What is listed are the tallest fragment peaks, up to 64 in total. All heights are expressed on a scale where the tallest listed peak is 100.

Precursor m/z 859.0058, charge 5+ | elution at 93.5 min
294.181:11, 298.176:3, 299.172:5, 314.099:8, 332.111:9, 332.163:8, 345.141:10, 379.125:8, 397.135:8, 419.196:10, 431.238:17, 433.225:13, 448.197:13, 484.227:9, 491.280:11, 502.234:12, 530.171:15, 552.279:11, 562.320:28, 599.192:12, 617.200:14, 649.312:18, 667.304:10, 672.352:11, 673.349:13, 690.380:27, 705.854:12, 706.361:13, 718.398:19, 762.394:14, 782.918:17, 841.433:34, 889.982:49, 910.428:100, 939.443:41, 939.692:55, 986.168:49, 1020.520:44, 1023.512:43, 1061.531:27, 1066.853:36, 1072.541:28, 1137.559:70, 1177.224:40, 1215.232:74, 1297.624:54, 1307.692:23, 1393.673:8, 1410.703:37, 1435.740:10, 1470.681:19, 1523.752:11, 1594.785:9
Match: TSVMTQDDSEELPREYMEANWTLEKVFEELQATDKK - fairly high, 90%
Precursor error: -1.4 ppm; Matched intensity: 31%; Bonds covered: 11 of 35; Source protein: Nuclear pore complex protein Nup107 (Nup107, Q8BH74); Location: 468-503; Observed mass: 4289.993 Da; Stretches of unproven order: T1-M4, T5-Q6, D7-E11, L12-W21, T22-L23, V26-F27, E28-L30, T33-K36
Ion assignments: 491.280 (y4), 562.320 (y5), 690.380 (y6), 1061.531 (y9), 1307.692 (y11), 718.398 (y12(2+)), 782.918 (y13(2+)), 889.982 (y15(2+)), 1023.512 (y25(3+)), 1215.232 (y30(3+)), 419.196 (b4), 673.349 (y6-NH3), 502.234 (b5-H2O), 314.099 (int. DSE-H2O), 332.111 (int. DSE), 332.163 (int. VMT), 345.141 (int. TQD)

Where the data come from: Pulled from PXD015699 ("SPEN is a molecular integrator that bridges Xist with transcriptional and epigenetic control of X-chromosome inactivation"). The sample derives from Mus musculus. Recorded for this sample: material: nuclear extract; extract: GFP-trap immunoprecipitate. The proteins underwent trypsin digestion. The measurements used Q Exactive HF-X as the mass spectrometer and HCD for fragmentation.